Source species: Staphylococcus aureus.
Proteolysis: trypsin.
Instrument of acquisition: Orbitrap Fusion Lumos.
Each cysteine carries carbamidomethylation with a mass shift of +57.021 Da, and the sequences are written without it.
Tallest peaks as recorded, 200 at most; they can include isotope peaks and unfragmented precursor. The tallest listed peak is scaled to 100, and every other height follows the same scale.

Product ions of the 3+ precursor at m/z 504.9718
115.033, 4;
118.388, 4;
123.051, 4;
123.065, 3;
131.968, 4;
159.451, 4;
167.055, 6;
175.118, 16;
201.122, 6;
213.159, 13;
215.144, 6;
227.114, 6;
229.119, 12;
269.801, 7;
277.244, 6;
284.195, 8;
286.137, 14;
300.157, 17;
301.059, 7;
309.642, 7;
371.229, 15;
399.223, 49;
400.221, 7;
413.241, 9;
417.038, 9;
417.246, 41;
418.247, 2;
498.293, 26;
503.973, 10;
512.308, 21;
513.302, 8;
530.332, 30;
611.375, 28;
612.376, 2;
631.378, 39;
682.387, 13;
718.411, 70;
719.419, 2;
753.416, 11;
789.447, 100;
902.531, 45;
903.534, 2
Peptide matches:
1. IDAVIVIASTILER: almost certain, 99%
Mods: none; Calculated monoisotopic mass: 1511.8923 Da; Error: +0.8 ppm; Intensity explained: 77%; Precursor neutral mass: 1511.894 Da; Residues whose order the peaks leave open: I1-D2, L12-E13
Marked peaks:
y7	789.45
y6	718.41
b4	399.22
y8	902.53
y3	417.25
y5	631.38
y4	530.33
b6	611.38
b5	512.31
b3	300.16
y1	175.12
a4	371.23
int. VI	213.16
b2	229.12
int. AVI	284.20
y4-NH3	513.30
y3-NH3	400.22
a2	201.12
b6+i	612.38
y8+i	903.53
y6+i	719.42
y3+i	418.25